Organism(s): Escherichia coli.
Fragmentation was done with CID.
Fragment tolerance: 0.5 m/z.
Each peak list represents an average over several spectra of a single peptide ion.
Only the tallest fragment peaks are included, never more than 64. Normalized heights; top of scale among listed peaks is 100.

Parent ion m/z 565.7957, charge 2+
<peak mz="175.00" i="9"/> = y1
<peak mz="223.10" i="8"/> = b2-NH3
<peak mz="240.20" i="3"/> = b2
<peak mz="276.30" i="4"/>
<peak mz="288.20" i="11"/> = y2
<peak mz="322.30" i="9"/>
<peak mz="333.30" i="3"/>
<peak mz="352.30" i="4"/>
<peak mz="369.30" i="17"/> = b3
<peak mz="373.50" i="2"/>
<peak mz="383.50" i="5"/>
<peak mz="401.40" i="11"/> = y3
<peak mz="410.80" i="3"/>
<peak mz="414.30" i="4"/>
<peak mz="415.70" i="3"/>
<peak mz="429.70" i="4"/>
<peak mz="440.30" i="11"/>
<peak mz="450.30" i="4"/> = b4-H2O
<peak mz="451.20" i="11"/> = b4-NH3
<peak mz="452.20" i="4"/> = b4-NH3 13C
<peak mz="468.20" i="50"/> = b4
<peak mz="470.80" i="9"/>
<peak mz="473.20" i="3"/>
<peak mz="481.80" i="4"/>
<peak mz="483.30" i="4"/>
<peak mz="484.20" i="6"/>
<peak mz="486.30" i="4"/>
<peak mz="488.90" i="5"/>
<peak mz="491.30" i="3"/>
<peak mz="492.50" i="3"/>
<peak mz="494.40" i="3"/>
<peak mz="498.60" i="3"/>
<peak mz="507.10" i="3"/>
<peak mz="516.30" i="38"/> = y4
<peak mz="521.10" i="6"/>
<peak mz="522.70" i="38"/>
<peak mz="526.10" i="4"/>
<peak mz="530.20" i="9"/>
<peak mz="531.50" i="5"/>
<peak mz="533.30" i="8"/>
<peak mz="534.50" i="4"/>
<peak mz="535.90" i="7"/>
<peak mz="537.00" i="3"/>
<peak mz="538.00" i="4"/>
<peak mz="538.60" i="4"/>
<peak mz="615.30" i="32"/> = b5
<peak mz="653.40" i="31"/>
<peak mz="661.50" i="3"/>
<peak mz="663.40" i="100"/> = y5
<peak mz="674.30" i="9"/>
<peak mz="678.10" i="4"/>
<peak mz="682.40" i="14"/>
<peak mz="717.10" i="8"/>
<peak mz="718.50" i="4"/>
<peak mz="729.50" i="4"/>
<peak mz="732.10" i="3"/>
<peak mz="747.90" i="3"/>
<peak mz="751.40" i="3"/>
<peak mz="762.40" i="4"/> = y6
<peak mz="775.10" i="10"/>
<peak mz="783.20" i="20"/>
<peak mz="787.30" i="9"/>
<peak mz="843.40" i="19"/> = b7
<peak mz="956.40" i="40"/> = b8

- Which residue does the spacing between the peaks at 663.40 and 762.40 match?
  The distance between the peaks is 99.00, which fits the residue mass of valine (V), 99.07.

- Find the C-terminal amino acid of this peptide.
  Arginine (R)

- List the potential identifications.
  Q(-17.03)QEVFDLIR - confident

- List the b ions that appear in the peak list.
  b2, b3, b4, b5, b7 and b8.

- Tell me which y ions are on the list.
  y1, y2, y3, y4, y5 and y6.

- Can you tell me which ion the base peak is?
  It is y5 at m/z 663.40: the last 5 residues (FDLIR), charge 1+.